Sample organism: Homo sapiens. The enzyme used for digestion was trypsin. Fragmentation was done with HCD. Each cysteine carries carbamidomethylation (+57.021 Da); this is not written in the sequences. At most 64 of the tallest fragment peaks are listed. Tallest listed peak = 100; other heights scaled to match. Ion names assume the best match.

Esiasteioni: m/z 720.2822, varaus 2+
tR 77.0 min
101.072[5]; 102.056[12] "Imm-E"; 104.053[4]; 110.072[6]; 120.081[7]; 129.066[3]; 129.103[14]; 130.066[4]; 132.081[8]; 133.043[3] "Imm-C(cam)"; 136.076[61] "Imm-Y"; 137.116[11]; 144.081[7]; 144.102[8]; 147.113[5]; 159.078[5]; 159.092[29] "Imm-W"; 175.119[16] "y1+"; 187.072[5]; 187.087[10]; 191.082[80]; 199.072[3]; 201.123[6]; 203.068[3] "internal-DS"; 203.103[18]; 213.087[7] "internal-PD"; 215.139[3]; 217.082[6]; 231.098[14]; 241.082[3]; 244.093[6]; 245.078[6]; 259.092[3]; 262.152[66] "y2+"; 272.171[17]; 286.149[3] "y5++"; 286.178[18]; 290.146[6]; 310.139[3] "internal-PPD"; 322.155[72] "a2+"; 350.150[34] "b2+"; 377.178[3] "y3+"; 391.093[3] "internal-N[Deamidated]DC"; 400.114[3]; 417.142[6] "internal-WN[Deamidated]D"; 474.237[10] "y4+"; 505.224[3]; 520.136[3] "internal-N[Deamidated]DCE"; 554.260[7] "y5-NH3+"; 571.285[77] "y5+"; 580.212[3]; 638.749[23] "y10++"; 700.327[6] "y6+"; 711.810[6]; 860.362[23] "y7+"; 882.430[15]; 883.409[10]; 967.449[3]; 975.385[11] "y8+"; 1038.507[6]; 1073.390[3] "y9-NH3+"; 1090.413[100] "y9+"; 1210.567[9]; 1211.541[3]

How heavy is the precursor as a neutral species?
1438.550 Da [(m/z − 1.00728) × 2].

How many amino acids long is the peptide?
Peptide length = 11 residues.

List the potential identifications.
YWN[Deamidated]DCEPPDSR, probability 0.99

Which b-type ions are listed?
b2.